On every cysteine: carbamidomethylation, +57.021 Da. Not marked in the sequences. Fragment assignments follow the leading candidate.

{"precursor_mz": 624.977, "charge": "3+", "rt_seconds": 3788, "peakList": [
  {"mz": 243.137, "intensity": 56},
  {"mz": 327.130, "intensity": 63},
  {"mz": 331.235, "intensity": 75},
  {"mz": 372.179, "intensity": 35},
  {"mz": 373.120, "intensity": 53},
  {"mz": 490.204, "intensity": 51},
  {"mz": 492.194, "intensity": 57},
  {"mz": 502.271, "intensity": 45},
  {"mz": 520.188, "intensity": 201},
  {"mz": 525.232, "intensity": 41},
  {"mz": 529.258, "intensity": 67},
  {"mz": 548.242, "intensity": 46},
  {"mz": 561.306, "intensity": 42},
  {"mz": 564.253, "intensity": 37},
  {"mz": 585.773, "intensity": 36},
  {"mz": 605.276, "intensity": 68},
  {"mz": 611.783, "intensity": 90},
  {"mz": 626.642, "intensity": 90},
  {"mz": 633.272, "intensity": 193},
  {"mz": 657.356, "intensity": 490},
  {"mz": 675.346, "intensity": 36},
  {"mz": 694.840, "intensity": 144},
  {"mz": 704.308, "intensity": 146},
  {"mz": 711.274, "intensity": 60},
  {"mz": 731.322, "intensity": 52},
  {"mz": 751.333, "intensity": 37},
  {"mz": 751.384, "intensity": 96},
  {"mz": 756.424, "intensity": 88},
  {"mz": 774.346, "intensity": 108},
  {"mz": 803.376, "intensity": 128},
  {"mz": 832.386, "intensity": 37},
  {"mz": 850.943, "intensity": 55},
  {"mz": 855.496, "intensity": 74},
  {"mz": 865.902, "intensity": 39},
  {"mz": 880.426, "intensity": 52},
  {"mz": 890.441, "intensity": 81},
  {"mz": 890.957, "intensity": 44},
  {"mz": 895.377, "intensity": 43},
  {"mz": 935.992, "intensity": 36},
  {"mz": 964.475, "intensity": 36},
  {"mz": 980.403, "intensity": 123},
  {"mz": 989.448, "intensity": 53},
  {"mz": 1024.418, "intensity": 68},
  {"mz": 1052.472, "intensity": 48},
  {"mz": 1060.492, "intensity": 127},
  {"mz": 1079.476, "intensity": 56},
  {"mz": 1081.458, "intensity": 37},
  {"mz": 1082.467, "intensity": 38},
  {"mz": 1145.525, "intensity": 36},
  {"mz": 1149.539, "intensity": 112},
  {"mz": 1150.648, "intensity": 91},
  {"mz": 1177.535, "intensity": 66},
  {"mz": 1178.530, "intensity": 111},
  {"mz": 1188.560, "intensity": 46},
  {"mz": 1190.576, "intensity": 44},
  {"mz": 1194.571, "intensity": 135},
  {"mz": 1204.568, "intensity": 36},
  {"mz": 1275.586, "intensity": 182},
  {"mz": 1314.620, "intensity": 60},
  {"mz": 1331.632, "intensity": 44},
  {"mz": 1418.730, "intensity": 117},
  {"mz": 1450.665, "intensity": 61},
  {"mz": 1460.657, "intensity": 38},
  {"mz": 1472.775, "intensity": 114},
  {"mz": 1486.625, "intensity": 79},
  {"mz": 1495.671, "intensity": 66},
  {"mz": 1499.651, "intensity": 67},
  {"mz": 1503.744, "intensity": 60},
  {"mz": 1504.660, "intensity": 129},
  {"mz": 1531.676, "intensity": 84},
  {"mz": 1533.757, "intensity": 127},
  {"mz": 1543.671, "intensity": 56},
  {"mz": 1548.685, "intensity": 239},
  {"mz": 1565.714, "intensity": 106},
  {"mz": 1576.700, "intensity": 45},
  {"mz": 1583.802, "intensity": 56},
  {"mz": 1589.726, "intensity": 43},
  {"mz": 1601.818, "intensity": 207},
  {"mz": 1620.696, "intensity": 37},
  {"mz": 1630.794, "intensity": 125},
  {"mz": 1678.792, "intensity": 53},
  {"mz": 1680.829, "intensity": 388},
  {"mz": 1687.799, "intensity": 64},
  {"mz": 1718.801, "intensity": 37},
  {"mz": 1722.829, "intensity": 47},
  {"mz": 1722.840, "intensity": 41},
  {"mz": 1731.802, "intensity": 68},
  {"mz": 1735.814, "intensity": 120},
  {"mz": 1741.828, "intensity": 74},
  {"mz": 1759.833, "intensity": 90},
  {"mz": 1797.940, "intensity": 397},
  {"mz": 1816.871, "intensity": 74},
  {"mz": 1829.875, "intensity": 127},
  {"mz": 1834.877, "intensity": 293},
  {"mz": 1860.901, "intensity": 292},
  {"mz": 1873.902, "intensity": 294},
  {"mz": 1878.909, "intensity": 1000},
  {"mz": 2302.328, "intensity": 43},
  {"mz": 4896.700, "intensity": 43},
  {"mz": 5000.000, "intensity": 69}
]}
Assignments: 1680.83: b14-18; 1275.59: y10; 694.84: y11(2+); 803.38: y6; 1533.76: b13-18; 1060.49: y8; 1630.79: y13; 751.38: y12(2+); 1759.83: y14; 1741.83: y14-18; 243.14: b2; 989.45: y7; 880.43: y14(2+); 1188.56: y9; 548.24: y4-17; 1190.58: b10-17; 585.77: y9-18(2+); 372.18: b3
Best match: LEELISQAWHTNEFR
Reliability: secure
Close rivals: n/a
PTMs: none | Elemental formula: C84H125N23O26 | Monoisotopic mass: 1871.9166 Da | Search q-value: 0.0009 | Observed mass: 1871.909 Da

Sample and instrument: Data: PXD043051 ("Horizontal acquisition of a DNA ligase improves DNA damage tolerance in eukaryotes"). This one is from Adineta vaga. Recorded for this sample: material: whole animal soluble protein extract. The peptides come from proteins digested with trypsin. The experiment used timsTOF Pro as its mass spectrometer.